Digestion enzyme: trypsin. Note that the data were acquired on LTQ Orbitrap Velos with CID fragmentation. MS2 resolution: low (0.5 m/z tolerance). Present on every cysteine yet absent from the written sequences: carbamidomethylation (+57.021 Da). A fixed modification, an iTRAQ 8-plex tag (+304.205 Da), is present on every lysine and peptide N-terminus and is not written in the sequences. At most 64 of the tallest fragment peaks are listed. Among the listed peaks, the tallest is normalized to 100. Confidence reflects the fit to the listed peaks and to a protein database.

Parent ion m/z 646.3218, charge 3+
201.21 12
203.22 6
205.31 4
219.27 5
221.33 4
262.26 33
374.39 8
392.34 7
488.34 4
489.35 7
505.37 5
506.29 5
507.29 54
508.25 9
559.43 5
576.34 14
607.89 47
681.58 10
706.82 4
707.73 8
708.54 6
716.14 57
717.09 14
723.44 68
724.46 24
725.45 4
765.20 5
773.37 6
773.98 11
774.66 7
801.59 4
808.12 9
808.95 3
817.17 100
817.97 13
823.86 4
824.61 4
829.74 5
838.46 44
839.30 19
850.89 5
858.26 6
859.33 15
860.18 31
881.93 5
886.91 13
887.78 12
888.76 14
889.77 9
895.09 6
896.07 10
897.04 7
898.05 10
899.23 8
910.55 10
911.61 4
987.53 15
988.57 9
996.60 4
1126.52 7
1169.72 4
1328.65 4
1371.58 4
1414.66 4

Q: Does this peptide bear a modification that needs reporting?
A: No modifications to list.

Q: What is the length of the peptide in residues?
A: It has 11 residues.

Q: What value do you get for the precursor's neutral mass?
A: A neutral mass of 1935.944 Da follows from (m/z − 1.00728) × 3.

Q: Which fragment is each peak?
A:
- y2, 262.26
- y4, 505.37
- y5, 576.34
- y6, 723.44
- y9^2+, 716.14
- y10^2+, 773.37
- b1, 392.34
- b2, 507.29
- b5^2+, 607.89
- b6^2+, 681.58
- b10^2+, 881.93
- y4-17, 488.34
- b2-18, 489.35
- y7 or b9^2+, 838.46
- b2 isotope, 508.25
- y6 isotope, 724.46

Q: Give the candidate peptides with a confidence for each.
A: SDCKDFANESR (confidence 0.99)

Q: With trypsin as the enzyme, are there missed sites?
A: Yes: after K4 (1 in all).

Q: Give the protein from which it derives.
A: Heat shock protein 75 kDa, mitochondrial (Trap1, Q5XHZ0, Rattus norvegicus), residues 261 to 271.

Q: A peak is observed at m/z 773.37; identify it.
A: Peak m/z 773.37 -> y10^2+: the last 10 residues (DCKDFANESR), charge 2+.

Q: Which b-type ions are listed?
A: b1, b2, b5, b6 and b10.